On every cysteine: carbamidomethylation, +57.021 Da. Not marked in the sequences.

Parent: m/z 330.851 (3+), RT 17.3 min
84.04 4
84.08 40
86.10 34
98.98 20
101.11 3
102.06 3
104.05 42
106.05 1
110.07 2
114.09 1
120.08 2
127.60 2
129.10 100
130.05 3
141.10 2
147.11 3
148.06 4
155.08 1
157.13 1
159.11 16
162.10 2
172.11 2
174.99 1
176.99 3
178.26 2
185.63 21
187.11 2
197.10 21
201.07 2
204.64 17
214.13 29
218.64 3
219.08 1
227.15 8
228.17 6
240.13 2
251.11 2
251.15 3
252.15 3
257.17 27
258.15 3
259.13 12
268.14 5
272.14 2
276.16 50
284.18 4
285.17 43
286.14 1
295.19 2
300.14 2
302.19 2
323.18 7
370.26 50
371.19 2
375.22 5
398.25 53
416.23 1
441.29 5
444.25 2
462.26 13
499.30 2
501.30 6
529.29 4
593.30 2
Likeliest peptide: GRALMSVKE
ID confidence: firm, 99%
Formula: C41H75N13O13S
Calculated monoisotopic mass: 989.5328 Da
Share of listed intensity explained: 67%
Bond coverage: 7 of 8
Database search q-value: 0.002
Protein match: Probable ATP-dependent RNA helicase DDX41 (DDX41, Q9UJV9)
Species: Homo sapiens
Explained peaks:
immonium E-H2O 84.04
immonium K-NH3 84.08
immonium L/I 86.10
immonium K 101.11
immonium E 102.06
immonium M 104.05
y_1-H2O 130.05
y_1 148.06
int SV-CO 159.11
int SV 187.11
b_2-NH3 197.10
int MS-H2O 201.07
b_2 214.13
int MS 219.08
int VK 228.17
a_3 257.17
y_2-H2O 258.15
y_2-NH3 259.13
b_3-NH3 268.14
y_2 276.16
b_3 285.17
a_4 370.26
y_3 375.22
b_4 398.25
y_4-H2O 444.25
y_4 462.26
a_5 501.30
b_5 529.29
y_5 593.30

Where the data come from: Organism(s): Homo sapiens. Experimental condition: material: cell lysate affinity pull-down; extract: anti-HA pull-down. The protein sample was treated with Glu-C for digestion. Spectra were acquired by HCD fragmentation; the instrument was Orbitrap Fusion Lumos.